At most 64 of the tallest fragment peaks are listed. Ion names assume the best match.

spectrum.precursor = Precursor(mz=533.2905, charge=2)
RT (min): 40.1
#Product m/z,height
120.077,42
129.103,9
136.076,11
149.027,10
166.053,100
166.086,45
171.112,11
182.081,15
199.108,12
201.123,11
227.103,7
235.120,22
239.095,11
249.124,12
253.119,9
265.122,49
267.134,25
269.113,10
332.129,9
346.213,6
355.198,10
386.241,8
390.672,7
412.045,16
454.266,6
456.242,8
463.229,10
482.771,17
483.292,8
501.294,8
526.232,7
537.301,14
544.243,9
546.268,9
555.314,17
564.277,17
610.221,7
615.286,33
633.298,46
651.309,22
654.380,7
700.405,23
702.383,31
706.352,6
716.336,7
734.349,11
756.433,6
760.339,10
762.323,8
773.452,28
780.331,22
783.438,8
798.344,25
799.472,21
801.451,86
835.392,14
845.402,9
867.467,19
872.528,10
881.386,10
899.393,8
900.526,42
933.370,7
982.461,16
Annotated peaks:
y1 +M(ox): 166.05
y2 +V: 265.12
y7: 867.47
b2 +TP: 199.11
b4 +EK: 456.24
b5 +V: 555.31
b6 +F: 702.38
b7 +V: 801.45
b8 +V: 900.53
y2-CH4SO: 201.12
b5-H2O: 537.30
b7-H2O: 783.44
a2: 171.11
a7: 773.45
a8: 872.53
internal-VFV: 346.21
internal-PEK: 355.20
internal-PEKV: 454.27
internal-PEKVFV: 700.41
Sequence: TPEKVFVVM(ox)
Assignment confidence: firm, 99%
Elemental formula: C49H80N10O14S
Matched intensity: 43%
Bond coverage: 6 of 8
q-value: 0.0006
Protein match: Serine/threonine-protein kinase D2 (PRKD2, Q9BZL6)
Position in protein: 619-627
Protein's organism: Homo sapiens

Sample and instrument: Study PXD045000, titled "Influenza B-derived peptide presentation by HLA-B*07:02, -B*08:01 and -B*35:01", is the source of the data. Sample origin: Homo sapiens. Conditions of this sample: strain: C1R.B*35:01; material: B-lymphoblastoid cells; genotype: transfected with HLA-B*35:01; treatment: uninfected; extract: HLA class I peptides immunopurified with W6/32 antibody; fraction: pool 3. Protease digestion: not performed. Tandem mass spectra were obtained on Q Exactive.